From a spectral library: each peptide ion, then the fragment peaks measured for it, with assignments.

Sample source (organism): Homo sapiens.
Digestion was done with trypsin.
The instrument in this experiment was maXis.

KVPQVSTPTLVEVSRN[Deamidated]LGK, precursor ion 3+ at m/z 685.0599
325.190|21,
495.259|27,
501.789|22 y9++,
587.280|16,
603.664|53,
610.108|16,
614.340|15,
624.257|19,
629.551|14,
631.317|33,
637.319|19,
642.695|33,
643.370|18,
670.309|22,
675.377|38 y6,
692.080|18,
707.900|20 y13++,
723.432|19,
740.415|16,
751.416|36 y14++,
762.942|16,
774.444|27 y7,
815.473|15,
824.447|18,
863.929|15,
903.481|23 y8,
914.006|20,
938.523|20 b9,
1002.553|24 y9,
1081.592|15,
1115.636|41 y10,
1150.687|16 b11,
1313.738|107 y12,
1375.601|24,
1391.126|39,
1600.945|22,
1782.020|31,
1826.001|1000 y17,
1841.999|24,
2451.042|19
Posterior probability: 90%